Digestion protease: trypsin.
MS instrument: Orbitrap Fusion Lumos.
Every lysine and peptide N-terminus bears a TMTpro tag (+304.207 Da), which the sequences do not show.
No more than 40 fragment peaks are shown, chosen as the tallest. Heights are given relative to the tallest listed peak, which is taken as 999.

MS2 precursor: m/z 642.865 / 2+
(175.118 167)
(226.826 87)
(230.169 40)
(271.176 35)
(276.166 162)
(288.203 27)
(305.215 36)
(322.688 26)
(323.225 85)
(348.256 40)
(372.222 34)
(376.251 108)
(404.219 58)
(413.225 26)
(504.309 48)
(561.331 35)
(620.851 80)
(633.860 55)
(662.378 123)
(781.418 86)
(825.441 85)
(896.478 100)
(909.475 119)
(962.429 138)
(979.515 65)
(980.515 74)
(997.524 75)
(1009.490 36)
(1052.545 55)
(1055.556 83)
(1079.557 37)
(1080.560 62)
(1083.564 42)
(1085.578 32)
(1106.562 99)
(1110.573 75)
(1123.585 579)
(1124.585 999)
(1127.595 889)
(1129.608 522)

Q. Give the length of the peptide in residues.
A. A total of 9 residues.

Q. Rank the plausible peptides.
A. AQGTYATIR - very high

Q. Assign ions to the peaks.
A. 175.118 y1 | 271.176 y2-NH3 | 288.203 y2 | 305.215 intact tag | 348.256 a1 | 372.222 y3-NH3 | 376.251 b1 | 504.309 b2 | 561.331 b3 | 633.860 prec-H2O^2+ | 662.378 b4 | 781.418 y7 | 825.441 b5 | 896.478 b6 | 909.475 y8 | 979.515 b7-H2O | 980.515 b7-H2O isotope | 997.524 b7

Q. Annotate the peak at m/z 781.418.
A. The peak at m/z 781.418 is the ion y7, which here means the last 7 residues (GTYATIR), charge 1+.